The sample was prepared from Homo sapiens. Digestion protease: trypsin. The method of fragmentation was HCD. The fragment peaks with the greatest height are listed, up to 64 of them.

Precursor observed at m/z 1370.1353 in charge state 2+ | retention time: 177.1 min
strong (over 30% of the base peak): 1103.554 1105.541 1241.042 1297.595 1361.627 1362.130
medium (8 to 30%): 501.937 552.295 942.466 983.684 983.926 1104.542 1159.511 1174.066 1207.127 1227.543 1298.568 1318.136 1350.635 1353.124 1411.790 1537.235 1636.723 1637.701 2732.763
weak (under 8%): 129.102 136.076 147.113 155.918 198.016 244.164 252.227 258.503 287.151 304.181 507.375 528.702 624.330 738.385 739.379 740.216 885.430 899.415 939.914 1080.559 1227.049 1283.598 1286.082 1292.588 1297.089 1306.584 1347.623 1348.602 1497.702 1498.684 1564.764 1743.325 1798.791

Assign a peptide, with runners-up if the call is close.
- FRFTPPLEDSC[+57.0215]FHYGFNSNYLK	99%

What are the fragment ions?
147.113 y1, 624.330 y5, 738.385 y6, 885.430 y7, 942.466 y8, 1105.541 y9, 1636.723 y13, 304.181 b2, 552.295 b4, 1103.554 b9, 1350.635 b11, 1497.702 b12, 899.415 b14++, 1297.089 b21++, 129.102 y1-H2O, 287.151 b2-NH3, 1361.627 precursor-NH3++, 136.076 Y immonium, 1362.130 precursor-NH3++ M+1

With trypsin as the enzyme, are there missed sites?
No cut occurred after R2, so the count is 1.

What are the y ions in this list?
y1, y5, y6, y7, y8, y9 and y13.

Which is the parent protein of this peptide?
Epoxide hydrolase 1 (EPHX1, P07099), residues 70 to 91.